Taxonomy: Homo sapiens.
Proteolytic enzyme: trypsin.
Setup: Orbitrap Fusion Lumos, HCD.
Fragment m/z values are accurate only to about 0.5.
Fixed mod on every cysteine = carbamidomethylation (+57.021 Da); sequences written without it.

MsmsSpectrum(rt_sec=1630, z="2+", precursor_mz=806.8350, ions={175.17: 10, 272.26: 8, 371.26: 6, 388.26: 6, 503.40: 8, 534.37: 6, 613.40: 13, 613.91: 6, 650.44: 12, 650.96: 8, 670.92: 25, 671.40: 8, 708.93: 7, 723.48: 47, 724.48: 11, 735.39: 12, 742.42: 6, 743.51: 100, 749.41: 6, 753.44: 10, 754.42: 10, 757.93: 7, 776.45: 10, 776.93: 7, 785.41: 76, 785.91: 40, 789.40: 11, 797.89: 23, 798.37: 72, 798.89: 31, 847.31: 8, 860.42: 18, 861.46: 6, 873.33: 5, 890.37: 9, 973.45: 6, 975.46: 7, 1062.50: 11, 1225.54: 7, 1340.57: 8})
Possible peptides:
  DR[+0.9840]DYSDHPSGGSYR 90%
Chemical formula: C66H93N21O27; Residues the ladder does not order: P8-Y13
Peaks accounted for: y7 at 723.48 | y12^2+ at 670.92 | precursor-H2O^2+ at 797.89 | y8 at 860.42 | y11^2+ at 613.40 | b6-H2O at 735.39 | y10 at 1062.50 | y7 M+1 at 724.48 | b6 at 753.44 | y1 at 175.17 | b7 at 890.37 | y12 at 1340.57 | y11 at 1225.54 | y9 at 975.46 | y8 M+1 at 861.46 | b3-NH3 at 371.26 | b3 at 388.26 | y13^2+ at 749.41 | b4-NH3 at 534.37 | b7-NH3 at 873.33